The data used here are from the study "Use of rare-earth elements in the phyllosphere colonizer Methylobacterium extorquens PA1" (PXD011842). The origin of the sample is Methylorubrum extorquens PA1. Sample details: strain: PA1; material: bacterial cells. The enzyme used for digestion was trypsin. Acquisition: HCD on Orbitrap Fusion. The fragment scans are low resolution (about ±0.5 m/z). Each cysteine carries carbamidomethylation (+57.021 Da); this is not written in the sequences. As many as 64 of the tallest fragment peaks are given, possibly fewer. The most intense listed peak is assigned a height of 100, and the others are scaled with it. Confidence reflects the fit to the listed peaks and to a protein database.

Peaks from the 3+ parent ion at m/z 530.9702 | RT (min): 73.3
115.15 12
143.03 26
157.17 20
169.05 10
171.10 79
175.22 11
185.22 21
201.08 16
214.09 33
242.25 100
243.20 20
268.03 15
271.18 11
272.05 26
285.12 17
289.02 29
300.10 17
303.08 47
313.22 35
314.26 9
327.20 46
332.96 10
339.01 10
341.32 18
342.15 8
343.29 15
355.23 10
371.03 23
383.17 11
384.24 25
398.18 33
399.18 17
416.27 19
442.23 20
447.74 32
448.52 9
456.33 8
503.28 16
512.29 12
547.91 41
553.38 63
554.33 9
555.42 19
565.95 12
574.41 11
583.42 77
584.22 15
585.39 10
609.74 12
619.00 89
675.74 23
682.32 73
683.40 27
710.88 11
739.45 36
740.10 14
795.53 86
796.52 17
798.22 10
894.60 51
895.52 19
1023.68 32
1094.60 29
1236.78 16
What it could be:
1) LGALAAAEVIEHIGAR (almost certain)
Modified residues: none
Calculated mass: 1589.8889 Da
Error: -0.1 ppm
Explained intensity: 60%
Cleavages seen: 14 of 15
Protein match: Adenosine kinase (BK022_13395, A0A1S1P509)
Precursor neutral mass: 1589.889 Da
Stretches of unproven order: G14-A15
Assignments: 157.17 is y1-H2O; 171.10 is b2; 175.22 is y1; 242.25 is b3; 303.08 is y3; 355.23 is b4; 416.27 is y4; 447.74 is y8²⁺; 512.29 is y9²⁺; 547.91 is y10²⁺; 553.38 is y5; 554.33 is y5 isotope; 574.41 is y11-H2O²⁺; 583.42 is y11²⁺; 619.00 is y12²⁺; 675.74 is y13²⁺; 682.32 is y6; 683.40 is y6 isotope; 710.88 is y14²⁺; 739.45 is y15²⁺; 795.53 is y7; 894.60 is y8; 895.52 is y8 isotope; 1023.68 is y9; 1094.60 is y10; 1236.78 is y12